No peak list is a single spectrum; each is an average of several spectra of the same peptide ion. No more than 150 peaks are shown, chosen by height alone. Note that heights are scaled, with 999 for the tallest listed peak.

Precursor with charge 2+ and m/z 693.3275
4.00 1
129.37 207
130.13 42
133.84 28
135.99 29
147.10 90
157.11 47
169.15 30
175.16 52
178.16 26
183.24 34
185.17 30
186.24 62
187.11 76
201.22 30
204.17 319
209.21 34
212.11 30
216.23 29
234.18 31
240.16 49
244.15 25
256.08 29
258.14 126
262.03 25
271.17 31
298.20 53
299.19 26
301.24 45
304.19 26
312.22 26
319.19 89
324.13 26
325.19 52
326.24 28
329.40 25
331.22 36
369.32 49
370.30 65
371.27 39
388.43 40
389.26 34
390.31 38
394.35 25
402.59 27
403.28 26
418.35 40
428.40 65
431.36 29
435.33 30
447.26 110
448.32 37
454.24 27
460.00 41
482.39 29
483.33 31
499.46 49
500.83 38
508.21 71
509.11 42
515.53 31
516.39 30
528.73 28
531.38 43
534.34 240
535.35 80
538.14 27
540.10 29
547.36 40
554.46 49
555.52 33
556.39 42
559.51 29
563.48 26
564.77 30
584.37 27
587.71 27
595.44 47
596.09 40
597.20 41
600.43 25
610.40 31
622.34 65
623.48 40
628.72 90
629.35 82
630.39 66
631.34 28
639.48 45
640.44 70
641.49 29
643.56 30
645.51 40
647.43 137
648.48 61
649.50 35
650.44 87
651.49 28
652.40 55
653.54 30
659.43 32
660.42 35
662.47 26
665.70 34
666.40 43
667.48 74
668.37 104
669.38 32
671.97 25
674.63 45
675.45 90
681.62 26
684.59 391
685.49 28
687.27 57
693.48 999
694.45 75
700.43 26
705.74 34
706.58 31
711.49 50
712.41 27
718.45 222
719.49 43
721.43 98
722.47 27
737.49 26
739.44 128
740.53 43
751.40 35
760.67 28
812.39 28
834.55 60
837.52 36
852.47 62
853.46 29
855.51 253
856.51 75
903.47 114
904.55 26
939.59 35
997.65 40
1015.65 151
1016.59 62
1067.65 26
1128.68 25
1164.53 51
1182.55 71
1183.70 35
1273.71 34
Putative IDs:
  EGALC(cam)HAISGADGK 99%
Mods: carbamidomethylation on C5; Chemical formula: C56H92N18O21S; Calculated mass: 1384.6405 Da; Share of listed intensity explained: 44%; Backbone bonds with an ion: 12 of 13; Order not fixed by the main ion series: E1-G2
Fragment annotation:
mz,ion
147.10,y1
204.17,y2
319.19,y3
390.31,y4
447.26,y5
534.34,y6
647.43,y7
718.45,y8
855.51,y9
428.40,y9 2+
1015.65,y10
1128.68,y11
600.43,y12 2+
187.11,b2
258.14,b3
371.27,b4
531.38,b5
668.37,b6
739.44,b7
852.47,b8
939.59,b9
1067.65,b11
1182.55,b12
186.24,y2-H2O
301.24,y3-H2O
700.43,y8-H2O
837.52,y9-H2O
169.15,b2-H2O
240.16,b3-H2O
650.44,b6-H2O
721.43,b7-H2O
834.55,b8-H2O
1164.53,b12-H2O
640.44,a6
684.59,parent-H2O 2+
448.32,y5 M+1
535.35,y6 M+1
648.48,y7 M+1
651.49,b6-H2O M+1
669.38,b6 M+1
719.49,y8 M+1
722.47,b7-H2O M+1
740.53,b7 M+1
853.46,b8 M+1
856.51,y9 M+1
1016.59,y10 M+1
1183.70,b12 M+1

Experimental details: Organism of origin: Zea mays. Fragment ions were generated by HCD. Fragments were measured at unit resolution, so match them within 0.5 m/z.